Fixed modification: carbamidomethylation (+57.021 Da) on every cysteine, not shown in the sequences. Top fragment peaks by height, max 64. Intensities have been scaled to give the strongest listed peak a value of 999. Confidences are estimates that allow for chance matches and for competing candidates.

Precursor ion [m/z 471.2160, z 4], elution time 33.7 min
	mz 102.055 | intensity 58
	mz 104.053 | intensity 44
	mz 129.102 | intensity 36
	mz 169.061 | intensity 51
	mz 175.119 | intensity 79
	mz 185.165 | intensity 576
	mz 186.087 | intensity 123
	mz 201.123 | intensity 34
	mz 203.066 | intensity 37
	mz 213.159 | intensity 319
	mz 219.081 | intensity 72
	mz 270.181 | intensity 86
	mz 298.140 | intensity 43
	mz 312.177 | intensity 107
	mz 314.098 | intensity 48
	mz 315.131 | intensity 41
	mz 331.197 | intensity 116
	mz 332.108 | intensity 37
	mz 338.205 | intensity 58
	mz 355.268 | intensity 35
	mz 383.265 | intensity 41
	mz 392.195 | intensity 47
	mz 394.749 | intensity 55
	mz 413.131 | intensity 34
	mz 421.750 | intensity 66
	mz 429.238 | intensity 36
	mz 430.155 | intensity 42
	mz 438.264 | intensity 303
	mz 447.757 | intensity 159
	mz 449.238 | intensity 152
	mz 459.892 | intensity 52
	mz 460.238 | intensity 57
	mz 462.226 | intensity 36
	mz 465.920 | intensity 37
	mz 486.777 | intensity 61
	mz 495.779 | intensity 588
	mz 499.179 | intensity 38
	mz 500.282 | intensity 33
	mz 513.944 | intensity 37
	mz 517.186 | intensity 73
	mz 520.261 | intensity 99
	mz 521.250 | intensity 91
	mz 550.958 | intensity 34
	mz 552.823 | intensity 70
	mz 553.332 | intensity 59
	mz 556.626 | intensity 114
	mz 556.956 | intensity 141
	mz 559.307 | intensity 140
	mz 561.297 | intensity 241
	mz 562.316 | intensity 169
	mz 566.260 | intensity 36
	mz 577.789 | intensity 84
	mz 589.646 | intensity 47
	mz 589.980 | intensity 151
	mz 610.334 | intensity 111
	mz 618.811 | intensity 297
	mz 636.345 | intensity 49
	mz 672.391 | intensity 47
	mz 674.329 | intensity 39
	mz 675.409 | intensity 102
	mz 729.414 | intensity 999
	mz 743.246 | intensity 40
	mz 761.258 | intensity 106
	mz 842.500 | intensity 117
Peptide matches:
1. GQEDSEDMDSLLLHHR - firm, 99%
PTMs: none
Matched peaks: imm E = 102.055, imm M = 104.053, b2-NH3 = 169.061, y1 = 175.119, b2 = 186.087, y2 = 312.177, int(EDS-H2O) = 314.098, b3 = 315.131, int(EDS) = 332.108, y5^2 = 338.205, y6^2 = 394.749, b4-NH3 = 413.131, b4 = 430.155, y7^2 = 438.264, y3 = 449.238, y8-H2O^2 = 486.777, y8^2 = 495.779, b5-H2O = 499.179, b5 = 517.186, y9^2 = 561.297, y4 = 562.316, y14^3 = 566.260, y10^2 = 618.811, y11-H2O^2 = 674.329, y5 = 675.409, b7-H2O = 743.246, b7 = 761.258

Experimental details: Ions fragmented via HCD. Source: synthetic peptides.